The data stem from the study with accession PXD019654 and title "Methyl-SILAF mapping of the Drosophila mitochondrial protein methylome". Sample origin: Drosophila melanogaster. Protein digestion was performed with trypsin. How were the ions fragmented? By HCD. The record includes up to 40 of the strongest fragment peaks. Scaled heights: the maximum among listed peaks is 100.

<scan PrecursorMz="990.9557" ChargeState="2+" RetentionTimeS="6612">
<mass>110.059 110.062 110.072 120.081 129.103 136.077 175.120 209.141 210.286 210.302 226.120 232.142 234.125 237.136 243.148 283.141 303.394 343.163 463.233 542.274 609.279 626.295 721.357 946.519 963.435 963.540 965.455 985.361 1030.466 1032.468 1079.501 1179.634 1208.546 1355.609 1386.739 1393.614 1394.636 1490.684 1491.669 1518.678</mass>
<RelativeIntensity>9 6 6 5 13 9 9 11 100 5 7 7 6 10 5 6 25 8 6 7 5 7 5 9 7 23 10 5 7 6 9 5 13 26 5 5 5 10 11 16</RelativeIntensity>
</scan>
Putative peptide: YGNKYFENPYYFYGR 99%
Elemental formula: C97H121N21O25 | Precursor mass error: +6.4 ppm | Explained intensity: 27% | Bond coverage: 8 of 14 | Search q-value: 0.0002 | Protein: NADH dehydrogenase [ubiquinone] 1 alpha subcomplex subunit 12 (ND-B17.2, Q9VQD7) | Organism: Drosophila melanogaster | Observed mass: 1979.897 Da | Stretches of unproven order: Y1-K4, P9-Y11, F12-Y13
Peak identities: y(10) at 1355.61 | y(11) at 1518.68 | y(9) at 1208.55 | y(7) at 965.46 | Imm-Y at 136.08 | y(1) at 175.12 | y(8) at 1079.50 | b(5) at 626.30 | y(4) at 542.27 | y(2) at 232.14 | b(4) at 463.23 | Imm-F at 120.08